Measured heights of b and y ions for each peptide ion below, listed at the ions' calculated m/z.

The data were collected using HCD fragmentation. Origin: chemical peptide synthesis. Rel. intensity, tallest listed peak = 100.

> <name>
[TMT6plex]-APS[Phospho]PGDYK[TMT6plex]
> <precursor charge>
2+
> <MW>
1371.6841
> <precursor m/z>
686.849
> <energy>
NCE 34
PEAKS
301.2073		100 [b1+]
376.2757		19 [y1+]
398.2601		4 [b2+]
404.7238		5 [y5++]
536.7493		3 [y7++]
539.3391		60 [y2+]
565.2584		4 [b3+]
654.3660		9 [y3+]
711.3875		7 [y4+]
808.4402		55 [y5+]
834.3596		5 [b6+]
1072.4913		3 [y7+]

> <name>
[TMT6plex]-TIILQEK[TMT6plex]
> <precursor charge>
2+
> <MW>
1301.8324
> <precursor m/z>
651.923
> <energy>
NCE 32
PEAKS
331.2179		85 [b1+]
376.2757		65 [y1+]
444.3019		99 [b2+]
505.3183		48 [y2+]
557.3860		100 [b3+]
633.3769		67 [y3+]
670.4701		59 [b4+]
746.4610		99 [y4+]
798.5287		38 [b5+]
859.5450		75 [y5+]
927.5712		30 [b6+]
972.6291		50 [y6+]

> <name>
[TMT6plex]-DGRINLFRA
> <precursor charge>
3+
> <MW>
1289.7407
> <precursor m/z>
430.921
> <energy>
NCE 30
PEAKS
279.6635		20 [b3++]
345.1971		60 [b1+]
393.2245		20 [y3+]
449.7690		20 [b6++]
473.7827		100 [y8++]
506.3085		10 [y4+]
523.3032		20 [b7++]
620.3515		10 [y5+]

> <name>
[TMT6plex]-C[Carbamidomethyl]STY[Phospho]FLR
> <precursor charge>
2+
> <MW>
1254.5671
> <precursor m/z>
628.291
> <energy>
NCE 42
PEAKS
175.1190		100 [y1+]
288.2030		7 [y2+]
390.2009		23 [b1+]
435.2714		7 [y3+]
477.2329		10 [b2+]
578.2806		29 [b3+]
678.3011		4 [y4+]
779.3488		3 [y5+]
821.3102		18 [b4+]
866.3808		9 [y6+]
968.3787		9 [b5+]

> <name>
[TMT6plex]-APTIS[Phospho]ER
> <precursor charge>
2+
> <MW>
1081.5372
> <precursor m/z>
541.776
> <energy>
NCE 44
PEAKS
175.1190		100 [y1+]
301.2073		68 [b1+]
304.1616		9 [y2+]
398.2601		6 [b2+]
499.3078		37 [b3+]
612.3918		5 [b4+]

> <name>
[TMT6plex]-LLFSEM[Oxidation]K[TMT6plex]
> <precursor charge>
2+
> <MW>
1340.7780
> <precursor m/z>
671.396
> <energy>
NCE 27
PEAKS
343.2543		100 [b1+]
376.2757		24 [y1+]
456.3383		79 [b2+]
523.3112		24 [y2+]
603.4067		56 [b3+]
652.3537		11 [y3+]
690.4388		15 [b4+]
739.3857		35 [y4+]
819.4814		20 [b5+]
886.4542		39 [y5+]
999.5382		33 [y6+]

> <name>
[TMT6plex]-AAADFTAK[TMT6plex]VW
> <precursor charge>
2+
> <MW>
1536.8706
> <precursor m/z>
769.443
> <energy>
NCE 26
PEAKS
205.0972		3 [y1+]
301.2073		11 [b1+]
372.2444		8 [b2+]
443.2816		7 [b3+]
558.3085		36 [b4+]
617.8635		45 [b8++]
661.4235		8 [y3+]
667.3976		100 [b9++]
705.3769		7 [b5+]
732.4606		5 [y4+]
806.4246		7 [b6+]
833.5082		8 [y5+]
877.4617		5 [b7+]
980.5767		34 [y6+]
1095.6036		11 [y7+]
1166.6407		10 [y8+]
1237.6779		15 [y9+]

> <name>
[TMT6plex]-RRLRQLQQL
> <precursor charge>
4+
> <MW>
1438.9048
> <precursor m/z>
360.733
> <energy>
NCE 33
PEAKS
132.1019		20 [y1+]
271.6898		3 [b2++]
313.8769		21 [b5+++]
328.2319		4 [b3++]
351.5716		41 [b6+++]
394.2578		100 [b7+++]
436.9440		31 [b8+++]
526.8538		11 [b6++]
590.8831		14 [b7++]

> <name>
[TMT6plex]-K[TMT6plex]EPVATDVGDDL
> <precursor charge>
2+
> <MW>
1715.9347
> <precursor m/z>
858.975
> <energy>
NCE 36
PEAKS
132.1019		1 [y1+]
247.1288		5 [y2+]
419.1772		1 [y4+]
518.2457		2 [y5+]
542.8420		7 [b6++]
587.4281		8 [b1+]
600.3555		100 [b7++]
649.8896		10 [b8++]
678.4004		5 [b9++]
716.4707		10 [b2+]
735.9139		11 [b10++]
793.4273		11 [b11++]
813.5234		1 [b3+]
912.5919		4 [b4+]
983.6290		3 [b5+]
1199.7036		5 [b7+]

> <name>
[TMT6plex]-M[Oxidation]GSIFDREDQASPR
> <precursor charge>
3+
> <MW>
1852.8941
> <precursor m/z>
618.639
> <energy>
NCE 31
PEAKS
479.7387		100 [y8++]
558.2994		100 [y5+]
591.2947		67 [b8++]
648.8082		100 [b9++]
739.3552		67 [y13++]
791.8721		33 [b12++]